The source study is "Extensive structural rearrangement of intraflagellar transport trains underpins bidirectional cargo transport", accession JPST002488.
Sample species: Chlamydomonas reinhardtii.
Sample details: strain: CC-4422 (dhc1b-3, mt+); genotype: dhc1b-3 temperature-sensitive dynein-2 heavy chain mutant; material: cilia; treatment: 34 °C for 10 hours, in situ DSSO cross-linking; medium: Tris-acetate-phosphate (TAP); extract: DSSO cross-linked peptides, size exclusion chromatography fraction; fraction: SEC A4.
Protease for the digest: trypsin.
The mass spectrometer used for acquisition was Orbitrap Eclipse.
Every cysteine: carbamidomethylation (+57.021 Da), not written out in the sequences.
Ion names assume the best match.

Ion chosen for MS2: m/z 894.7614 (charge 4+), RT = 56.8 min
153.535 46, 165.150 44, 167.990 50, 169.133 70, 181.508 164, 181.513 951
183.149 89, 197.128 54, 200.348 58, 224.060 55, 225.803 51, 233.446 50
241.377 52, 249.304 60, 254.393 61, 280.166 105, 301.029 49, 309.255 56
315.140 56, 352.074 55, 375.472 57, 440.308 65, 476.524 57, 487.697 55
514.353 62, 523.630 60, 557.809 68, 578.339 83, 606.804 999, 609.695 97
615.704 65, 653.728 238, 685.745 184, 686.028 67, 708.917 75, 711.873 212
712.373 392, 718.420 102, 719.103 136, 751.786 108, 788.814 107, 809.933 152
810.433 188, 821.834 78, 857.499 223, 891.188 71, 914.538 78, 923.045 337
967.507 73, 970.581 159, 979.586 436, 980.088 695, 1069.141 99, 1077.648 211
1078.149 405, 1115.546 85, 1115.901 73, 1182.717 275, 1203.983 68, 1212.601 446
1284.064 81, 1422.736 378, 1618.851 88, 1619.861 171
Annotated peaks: 1115.546 -> y10, 1212.601 -> y11, 606.804 -> y11++, 1422.736 -> y13, 711.873 -> y13++, 1618.851 -> y15, 809.933 -> y15++, 923.045 -> b18++, 615.704 -> b18+++, 979.586 -> b19++, 685.745 -> b20+++, 1077.648 -> b21++, 1182.717 -> b23++, 788.814 -> b23+++, 708.917 -> b14-H2O++, 857.499 -> b17-H2O++, 914.538 -> b18-NH3++, 970.581 -> b19-H2O++, 1069.141 -> b21-NH3++, 169.133 -> internal-PV-CO, 197.128 -> internal-PV, 810.433 -> y15++ iso1, 980.088 -> b19++ iso1, 1078.149 -> b21++ iso1, 1619.861 -> y15 iso1
Possible peptides:
- EKPKKVEPGLAGVTPLSLLPVPLPPIENWQSGGK	60%